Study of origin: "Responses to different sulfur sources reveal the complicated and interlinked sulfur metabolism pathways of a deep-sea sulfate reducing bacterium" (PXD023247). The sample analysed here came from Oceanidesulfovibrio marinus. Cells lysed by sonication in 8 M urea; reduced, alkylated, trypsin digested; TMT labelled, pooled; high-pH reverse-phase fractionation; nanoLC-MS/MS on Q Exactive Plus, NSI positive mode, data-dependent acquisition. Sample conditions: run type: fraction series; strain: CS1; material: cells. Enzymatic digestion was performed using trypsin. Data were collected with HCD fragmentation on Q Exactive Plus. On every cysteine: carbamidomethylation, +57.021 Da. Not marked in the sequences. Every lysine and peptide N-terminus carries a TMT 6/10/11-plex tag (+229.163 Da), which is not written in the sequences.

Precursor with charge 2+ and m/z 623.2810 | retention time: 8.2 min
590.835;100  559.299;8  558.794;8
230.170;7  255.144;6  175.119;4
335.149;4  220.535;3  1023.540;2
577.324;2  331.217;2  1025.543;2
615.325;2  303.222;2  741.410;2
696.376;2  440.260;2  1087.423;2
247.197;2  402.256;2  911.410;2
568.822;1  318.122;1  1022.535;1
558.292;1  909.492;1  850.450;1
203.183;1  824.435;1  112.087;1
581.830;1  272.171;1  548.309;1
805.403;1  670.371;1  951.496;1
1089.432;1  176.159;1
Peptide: YQCTECR (0.40)
Neutral mass: 1244.547 Da
Peak annotations: 112.09 imm R-NH3, 175.12 y1, 230.17 tag ion, 318.12 y2-NH3, 335.15 y2, 911.41 b5